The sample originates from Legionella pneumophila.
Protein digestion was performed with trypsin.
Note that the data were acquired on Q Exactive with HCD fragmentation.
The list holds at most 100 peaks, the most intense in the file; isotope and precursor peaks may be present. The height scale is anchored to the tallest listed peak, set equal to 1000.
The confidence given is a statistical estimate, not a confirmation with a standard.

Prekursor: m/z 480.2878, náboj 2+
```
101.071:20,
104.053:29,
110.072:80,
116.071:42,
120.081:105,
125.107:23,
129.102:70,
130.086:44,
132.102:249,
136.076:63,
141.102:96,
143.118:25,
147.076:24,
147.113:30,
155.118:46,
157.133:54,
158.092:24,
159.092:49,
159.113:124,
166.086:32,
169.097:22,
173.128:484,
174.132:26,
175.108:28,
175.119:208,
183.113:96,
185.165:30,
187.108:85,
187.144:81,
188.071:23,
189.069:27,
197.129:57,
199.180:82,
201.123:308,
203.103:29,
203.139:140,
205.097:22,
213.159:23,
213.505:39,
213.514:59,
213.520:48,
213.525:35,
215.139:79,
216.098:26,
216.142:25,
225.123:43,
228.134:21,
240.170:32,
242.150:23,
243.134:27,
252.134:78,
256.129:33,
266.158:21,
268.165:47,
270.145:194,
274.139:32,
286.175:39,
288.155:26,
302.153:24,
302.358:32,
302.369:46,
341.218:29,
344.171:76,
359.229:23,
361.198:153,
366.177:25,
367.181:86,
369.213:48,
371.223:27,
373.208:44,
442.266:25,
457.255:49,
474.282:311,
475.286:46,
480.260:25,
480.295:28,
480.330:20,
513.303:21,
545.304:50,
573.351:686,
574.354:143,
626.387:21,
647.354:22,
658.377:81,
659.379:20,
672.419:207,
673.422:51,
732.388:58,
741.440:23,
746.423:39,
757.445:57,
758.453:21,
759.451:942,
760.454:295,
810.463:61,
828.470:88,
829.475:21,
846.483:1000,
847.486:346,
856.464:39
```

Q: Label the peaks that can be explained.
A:
y1-17	158.09
imm(W)	159.09
internal SV-28	159.11
internal SV-18	169.10
a2	173.13
a2 13C	174.13
y1	175.12
b2-18	183.11
internal VL-28	185.17
internal SV	187.11
b2	201.12
internal VL	213.16
internal SSV-18	256.13
internal SVV-18	268.17
b3-18	270.15
internal SSV	274.14
internal SVV	286.18
b3	288.16
y2-17	344.17
y2	361.20
b4-18	369.21
y6-18^2	371.22
internal SSVV	373.21
y3-17	457.26
y3	474.28
y3 13C	475.29
y4	573.35
y4 13C	574.35
y5	672.42
y5 13C	673.42
y6-18	741.44
y6	759.45
y6 13C	760.45
y7-18	828.47
y7-18 13C	829.48
y7	846.48
y7 13C	847.49

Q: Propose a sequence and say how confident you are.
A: ISSVVLWR - very strong

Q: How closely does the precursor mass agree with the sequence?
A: The mass error is +1.1 ppm, as the calculated m/z is 480.2873.